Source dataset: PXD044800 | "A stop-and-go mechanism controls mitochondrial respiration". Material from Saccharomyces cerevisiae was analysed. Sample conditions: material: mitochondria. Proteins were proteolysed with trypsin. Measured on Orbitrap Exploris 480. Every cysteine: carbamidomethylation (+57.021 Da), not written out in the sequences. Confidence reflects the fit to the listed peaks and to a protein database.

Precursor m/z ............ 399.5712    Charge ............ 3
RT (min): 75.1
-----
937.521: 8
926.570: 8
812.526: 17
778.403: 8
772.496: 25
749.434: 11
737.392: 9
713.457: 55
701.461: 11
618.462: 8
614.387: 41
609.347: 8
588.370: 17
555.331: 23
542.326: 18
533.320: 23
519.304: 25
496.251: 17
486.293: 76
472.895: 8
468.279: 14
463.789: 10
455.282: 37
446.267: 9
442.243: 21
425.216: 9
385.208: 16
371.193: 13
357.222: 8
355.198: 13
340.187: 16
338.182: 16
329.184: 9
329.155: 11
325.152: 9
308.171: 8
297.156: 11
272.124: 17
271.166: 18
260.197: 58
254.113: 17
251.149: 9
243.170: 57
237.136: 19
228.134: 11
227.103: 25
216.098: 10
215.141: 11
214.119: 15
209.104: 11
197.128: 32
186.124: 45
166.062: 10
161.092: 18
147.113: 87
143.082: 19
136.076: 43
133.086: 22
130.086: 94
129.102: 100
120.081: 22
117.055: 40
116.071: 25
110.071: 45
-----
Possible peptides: {"STVHAITNIIK": "99%"}
Formula: C53H93N15O16; Error: -0.6 ppm; Share of listed intensity explained: 43%; Backbone bonds with an ion: 7 of 10; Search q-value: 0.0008; From protein: Mitochondrial carnitine carrier (CRC1, Q12289); Taxon: Saccharomyces cerevisiae; Precursor neutral mass: 1195.692 Da; Cleavage: one end was not made by the enzyme
Labelled peaks: {"y1": 147.113, "y2": 260.197, "y5": 588.370, "y6": 701.461, "y7": 772.496, "y8++": 455.282, "y10++": 555.331, "b4": 425.216, "b5": 496.251, "b6": 609.347, "b9": 937.521, "y1-H2O": 129.102, "y1-NH3": 130.086, "y2-NH3": 243.170, "y8-H2O++": 446.267, "a2": 161.092, "VHA internal": 308.171, "ITN internal": 329.184, "TVH internal": 338.182, "imm. H": 110.071}